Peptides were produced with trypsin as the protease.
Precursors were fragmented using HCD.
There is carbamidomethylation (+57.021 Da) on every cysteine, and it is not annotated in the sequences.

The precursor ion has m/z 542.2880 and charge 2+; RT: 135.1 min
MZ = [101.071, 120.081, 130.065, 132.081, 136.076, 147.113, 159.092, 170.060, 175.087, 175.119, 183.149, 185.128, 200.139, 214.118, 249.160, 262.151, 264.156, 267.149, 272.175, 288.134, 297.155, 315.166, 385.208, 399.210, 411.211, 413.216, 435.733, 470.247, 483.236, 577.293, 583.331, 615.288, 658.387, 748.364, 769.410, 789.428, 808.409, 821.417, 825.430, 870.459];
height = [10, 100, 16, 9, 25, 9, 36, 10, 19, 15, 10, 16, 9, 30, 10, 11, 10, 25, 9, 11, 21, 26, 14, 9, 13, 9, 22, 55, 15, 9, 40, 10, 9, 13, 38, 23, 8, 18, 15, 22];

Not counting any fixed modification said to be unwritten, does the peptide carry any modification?
Yes, this peptide carries carbamylation on the N-terminus.

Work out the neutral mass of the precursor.
It is 1082.561 Da, since (m/z − 1.00728) × 2 gives that value.

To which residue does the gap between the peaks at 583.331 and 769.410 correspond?
Observed 186.079, residue mass 186.079, matched to tryptophan (W).

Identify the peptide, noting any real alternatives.
[+43.0058]-GLTWIAHSR (very high, 99%)

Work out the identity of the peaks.
175.119 y(1) +R
262.151 y(2) +S
399.210 y(3) +H
470.247 y(4) +A
583.331 y(5) +I
769.410 y(6) +W
385.208 y(6)^2
870.459 y(7) +T
435.733 y(7)^2
214.118 b(2) +[+43.0058]-GL
315.166 b(3) +T
297.155 b(3)-H2O
483.236 b(4)-H2O
185.128 int. IA
288.134 int. TW
159.092 Imm-W

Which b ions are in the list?
b2 and b3.

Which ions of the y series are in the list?
y1, y2, y3, y4, y5, y6 and y7.

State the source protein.
Pogo transposable element with ZNF domain (POGZ, Q7Z3K3), residues 849 to 857.